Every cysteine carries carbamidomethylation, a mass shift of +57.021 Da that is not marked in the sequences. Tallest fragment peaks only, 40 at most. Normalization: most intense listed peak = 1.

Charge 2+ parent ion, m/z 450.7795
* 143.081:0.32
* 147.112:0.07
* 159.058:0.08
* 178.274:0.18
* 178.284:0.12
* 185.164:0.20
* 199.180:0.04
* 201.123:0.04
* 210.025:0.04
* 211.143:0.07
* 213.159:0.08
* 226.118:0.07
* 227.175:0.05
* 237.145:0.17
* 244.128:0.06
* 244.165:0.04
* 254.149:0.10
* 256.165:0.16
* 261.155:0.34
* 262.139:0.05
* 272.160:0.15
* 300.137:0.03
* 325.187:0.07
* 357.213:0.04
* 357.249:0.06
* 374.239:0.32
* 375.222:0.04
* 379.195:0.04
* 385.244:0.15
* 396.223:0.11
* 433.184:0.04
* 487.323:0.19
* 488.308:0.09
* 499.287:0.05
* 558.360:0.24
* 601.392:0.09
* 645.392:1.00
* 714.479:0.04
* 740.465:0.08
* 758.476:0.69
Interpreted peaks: 147.112 y1+, 261.155 y2+, 374.239 y3+, 487.323 y4+, 244.165 y4++, 558.360 y5+, 645.392 y6+, 758.476 y7+, 143.081 b1+, 256.165 b2+, 244.128 y2-NH3+, 357.213 y3-NH3+, 740.465 y7-H2O+, 325.187 b3-H2O+, 396.223 b4-H2O+, 199.180 internal II-CO, 201.123 internal LS, 227.175 internal II, 254.149 internal LSA-H2O, 272.160 internal LSA, 385.244 internal LSAI
Likeliest peptide: (carb)-VLSAIINK [85%]
Modified residues: carbamylation on the N-terminus; Formula: C40H73N11O12; Precursor mass error: +0.5 ppm; Intensity explained: 73%; Bonds covered: 7 of 7; From protein: Intron Large complex component GCFC2 (GCFC2, P16383); Position in protein: 549-556; Protein's organism: Homo sapiens; Measured neutral mass: 899.544 Da; Stretches of unproven order: none

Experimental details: Organisms in this study: Homo sapiens and Mus musculus. Sample details: genotype: JMJD5 wild type. Proteins were subjected to digestion with trypsin. Spectra were acquired by HCD fragmentation; the instrument was Orbitrap Fusion Lumos.